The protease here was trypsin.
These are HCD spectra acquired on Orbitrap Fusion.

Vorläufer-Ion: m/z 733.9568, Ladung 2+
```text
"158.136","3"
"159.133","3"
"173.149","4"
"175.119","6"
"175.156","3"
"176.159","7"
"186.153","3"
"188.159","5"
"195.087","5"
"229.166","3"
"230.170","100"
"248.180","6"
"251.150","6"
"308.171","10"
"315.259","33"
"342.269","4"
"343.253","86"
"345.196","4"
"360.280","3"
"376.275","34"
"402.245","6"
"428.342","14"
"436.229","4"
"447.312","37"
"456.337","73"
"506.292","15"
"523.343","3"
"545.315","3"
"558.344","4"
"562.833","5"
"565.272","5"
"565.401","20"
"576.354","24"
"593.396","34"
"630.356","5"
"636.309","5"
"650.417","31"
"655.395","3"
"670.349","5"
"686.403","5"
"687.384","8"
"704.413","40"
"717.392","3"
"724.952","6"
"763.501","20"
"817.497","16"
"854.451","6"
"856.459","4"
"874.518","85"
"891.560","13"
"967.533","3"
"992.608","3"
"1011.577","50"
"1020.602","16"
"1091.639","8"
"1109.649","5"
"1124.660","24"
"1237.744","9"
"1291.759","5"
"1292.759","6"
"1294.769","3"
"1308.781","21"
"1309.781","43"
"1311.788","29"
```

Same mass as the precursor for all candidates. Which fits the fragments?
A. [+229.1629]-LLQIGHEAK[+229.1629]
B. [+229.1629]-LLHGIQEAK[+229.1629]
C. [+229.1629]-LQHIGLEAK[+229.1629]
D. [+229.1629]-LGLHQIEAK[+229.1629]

B
Count of matched b and y ions: 12 for A, 18 for B, 9 for C and 11 for D.

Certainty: very strong
Fragment annotation:
- y1, 376.275
- y2, 447.312
- y3, 576.354
- y4, 704.413
- y5, 817.497
- y6, 874.518
- y7, 1011.577
- y7++, 506.292
- y8, 1124.660
- y8++, 562.833
- b1, 343.253
- b2, 456.337
- b3, 593.396
- b4, 650.417
- b5, 763.501
- b6, 891.560
- b7, 1020.602
- b8, 1091.639
- y3-H2O, 558.344
- y4-H2O, 686.403
- y4-NH3, 687.384
- a1, 315.259
- a2, 428.342
- a3, 565.401
- a7, 992.608
- p-H2O++, 724.952
- int. HG, 195.087
- int. LH, 251.150
- int. LHG, 308.171
- int. HGIQ, 436.229
- cleaved tag, 230.170